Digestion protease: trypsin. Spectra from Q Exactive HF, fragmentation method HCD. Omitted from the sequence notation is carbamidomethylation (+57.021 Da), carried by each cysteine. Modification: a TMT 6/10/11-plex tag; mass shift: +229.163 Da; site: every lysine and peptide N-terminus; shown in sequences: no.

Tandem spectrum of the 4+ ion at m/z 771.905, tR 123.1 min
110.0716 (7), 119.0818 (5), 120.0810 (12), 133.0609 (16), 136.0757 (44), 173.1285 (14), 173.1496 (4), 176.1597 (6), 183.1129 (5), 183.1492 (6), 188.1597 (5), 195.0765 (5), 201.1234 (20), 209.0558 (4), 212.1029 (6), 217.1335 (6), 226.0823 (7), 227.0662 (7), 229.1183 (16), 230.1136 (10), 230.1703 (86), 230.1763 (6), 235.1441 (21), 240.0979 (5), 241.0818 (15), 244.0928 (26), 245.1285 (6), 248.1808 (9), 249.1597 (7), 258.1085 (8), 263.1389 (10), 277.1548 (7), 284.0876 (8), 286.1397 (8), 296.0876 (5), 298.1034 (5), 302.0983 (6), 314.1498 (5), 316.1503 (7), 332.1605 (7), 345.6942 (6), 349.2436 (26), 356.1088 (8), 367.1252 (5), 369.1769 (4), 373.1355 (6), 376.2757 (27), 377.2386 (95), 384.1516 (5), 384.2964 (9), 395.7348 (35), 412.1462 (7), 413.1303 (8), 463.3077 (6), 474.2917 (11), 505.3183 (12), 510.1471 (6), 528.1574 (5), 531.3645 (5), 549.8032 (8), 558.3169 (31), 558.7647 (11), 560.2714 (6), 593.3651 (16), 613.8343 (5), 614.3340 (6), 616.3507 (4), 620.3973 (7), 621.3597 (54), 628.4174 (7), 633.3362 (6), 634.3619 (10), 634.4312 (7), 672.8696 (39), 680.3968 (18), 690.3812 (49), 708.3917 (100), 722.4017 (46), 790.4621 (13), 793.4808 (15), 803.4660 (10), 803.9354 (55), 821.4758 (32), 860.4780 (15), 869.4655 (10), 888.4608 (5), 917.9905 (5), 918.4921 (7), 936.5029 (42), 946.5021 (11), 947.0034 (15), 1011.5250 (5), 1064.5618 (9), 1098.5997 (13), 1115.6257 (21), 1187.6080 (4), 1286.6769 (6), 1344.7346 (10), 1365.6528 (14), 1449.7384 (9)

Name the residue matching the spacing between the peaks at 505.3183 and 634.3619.
Spacing 129.0436 -> glutamate (E), residue mass 129.0426.

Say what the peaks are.
376.28 = y1 +K, 505.32 = y2 +E, 634.36 = y3 +E, 790.46 = y4 +R, 395.73 = y4++, 1115.63 = y7 +PLD, 558.32 = y7++, 1344.73 = y9 +TQ, 672.87 = y9++, 722.40 = y10++ +V, 803.94 = y11++ +Y, 860.48 = y12++ +I, 917.99 = y13++ +D, 946.50 = y14++ +G, 377.24 = b1 +F, 474.29 = b2 +P, 621.36 = b3 +F, 708.39 = b4 +S, 821.48 = b5 +I, 936.50 = b6 +D, 1064.56 = b7 +Q, 1365.65 = b10 +EGD, 616.35 = y3-H2O, 888.46 = y5-NH3, 1098.60 = y7-NH3, 549.80 = y7-NH3++, 613.83 = y8-NH3++, 690.38 = b4-H2O, 803.47 = b5-H2O, 918.49 = b6-H2O, 349.24 = a1, 593.37 = a3, 680.40 = a4, 793.48 = a5, 173.13 = int. SI-CO, 183.11 = int. SI-H2O, 201.12 = int. SI, 212.10 = int. TQ-H2O, 217.13 = int. PF-CO, 229.12 = int. ID, 230.11 = int. TQ, 235.14 = int. YV-CO, 240.10 = int. QE-H2O, 244.09 = int. DQ, 245.13 = int. PF, 249.16 = int. IY-CO, 258.11 = int. QE, 263.14 = int. YV, 277.15 = int. IY, 284.09 = int. EGD-H2O, 286.14 = int. GDI, 302.10 = int. EGD, 314.15 = int. PFS-H2O, 316.15 = int. SID, 332.16 = int. PFS, 373.14 = int. DQE, 560.27 = int. PFSID, 120.08 = imm F, 136.08 = imm Y, 230.17 = tag ion, 614.33 = y8-NH3++ 13C, 947.00 = y14++ 13C

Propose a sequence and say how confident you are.
FPFSIDQEGDIYVTQPLDREEK, probability 99%

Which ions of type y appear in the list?
y1, y2, y3, y4, y7, y9, y10, y11, y12, y13 and y14.

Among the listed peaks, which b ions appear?
b1, b2, b3, b4, b5, b6, b7 and b10.